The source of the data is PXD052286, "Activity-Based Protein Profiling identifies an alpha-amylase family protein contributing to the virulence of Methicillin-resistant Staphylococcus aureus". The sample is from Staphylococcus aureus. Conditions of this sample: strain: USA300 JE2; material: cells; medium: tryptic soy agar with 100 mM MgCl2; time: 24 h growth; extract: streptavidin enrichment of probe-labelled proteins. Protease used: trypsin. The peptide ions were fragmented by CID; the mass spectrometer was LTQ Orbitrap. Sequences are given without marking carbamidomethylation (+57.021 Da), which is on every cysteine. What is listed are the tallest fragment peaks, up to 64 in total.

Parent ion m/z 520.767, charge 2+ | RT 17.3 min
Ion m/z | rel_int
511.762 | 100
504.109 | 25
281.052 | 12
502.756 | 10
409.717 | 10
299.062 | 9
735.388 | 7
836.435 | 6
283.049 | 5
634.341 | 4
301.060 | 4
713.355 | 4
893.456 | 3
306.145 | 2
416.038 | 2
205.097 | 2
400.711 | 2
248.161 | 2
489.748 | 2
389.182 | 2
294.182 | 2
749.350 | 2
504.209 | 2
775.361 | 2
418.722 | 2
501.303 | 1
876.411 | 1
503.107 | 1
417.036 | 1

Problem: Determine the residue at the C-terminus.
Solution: K, that is, lysine.

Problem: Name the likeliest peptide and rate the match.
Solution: {"FGTTDGTITK": "firm"}

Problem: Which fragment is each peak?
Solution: b(2) at 205.097, y(2) at 248.161, b(3) at 306.145, b(4)-H2O at 389.182, y(8)-H2O^2 at 409.717, y(8)^2 at 418.722, y(5)-H2O at 501.303, b(5)-H2O at 504.209, precursor-H2O^2 at 511.762, y(6) at 634.341, y(7) at 735.388, b(8)-H2O at 775.361, y(8) at 836.435, b(9)-H2O at 876.411, y(9) at 893.456

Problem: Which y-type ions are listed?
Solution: y2, y6, y7, y8 and y9.

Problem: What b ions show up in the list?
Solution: b2 and b3.

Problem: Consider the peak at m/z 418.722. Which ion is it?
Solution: The ion y(8)^2 accounts for m/z 418.722: the last 8 residues (TTDGTITK), charge 2+.

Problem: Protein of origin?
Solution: Plasmin and fibronectin-binding protein A (pfbA, A0A9P2YY56), residues 181 to 190; the same sequence is also encoded elsewhere (other genes: 9).